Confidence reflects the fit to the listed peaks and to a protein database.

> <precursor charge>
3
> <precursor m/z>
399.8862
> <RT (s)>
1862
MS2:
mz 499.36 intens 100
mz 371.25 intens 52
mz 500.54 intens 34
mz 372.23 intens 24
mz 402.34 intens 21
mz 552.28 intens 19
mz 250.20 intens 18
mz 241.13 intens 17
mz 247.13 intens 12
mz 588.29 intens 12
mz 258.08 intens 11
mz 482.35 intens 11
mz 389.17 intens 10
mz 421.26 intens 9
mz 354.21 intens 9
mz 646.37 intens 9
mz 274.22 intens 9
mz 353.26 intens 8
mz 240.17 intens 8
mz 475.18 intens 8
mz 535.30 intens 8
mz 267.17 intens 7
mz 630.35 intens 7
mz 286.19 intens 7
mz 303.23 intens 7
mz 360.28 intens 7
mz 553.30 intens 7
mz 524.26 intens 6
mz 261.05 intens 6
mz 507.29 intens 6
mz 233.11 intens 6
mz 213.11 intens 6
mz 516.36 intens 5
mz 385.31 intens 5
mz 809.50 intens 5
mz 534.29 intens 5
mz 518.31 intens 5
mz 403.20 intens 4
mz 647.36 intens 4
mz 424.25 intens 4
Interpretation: KEMYFPVRK (confident, 99%)
Mods: none
Error: -0.7 ppm
Bond coverage: 6 of 8
Peak identities:
499.36: y4
371.25: b3-H2O
500.54: y4 iso1
402.34: y3
552.28: b4
250.20: y4++
241.13: b2-NH3
258.08: b2
482.35: y4-NH3
389.17: b3
646.37: y5
240.17: b2-H2O
286.19: y2-NH3
303.23: y2
553.30: b4 iso1
385.31: y3-NH3
809.50: y6
534.29: b4-H2O
403.20: y3 iso1
647.36: y5 iso1

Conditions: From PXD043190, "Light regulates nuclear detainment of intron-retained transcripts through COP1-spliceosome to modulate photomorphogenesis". This one is from Arabidopsis thaliana. Conditions of this sample: genotype: DCS6 overexpression (YFP tag); treatment: immunoprecipitation bait DCS6 (YFP tag). Peptides were produced with trypsin as the protease. How were the spectra acquired? On Orbitrap Fusion, using HCD. The fragment scans are low resolution (about ±0.5 m/z).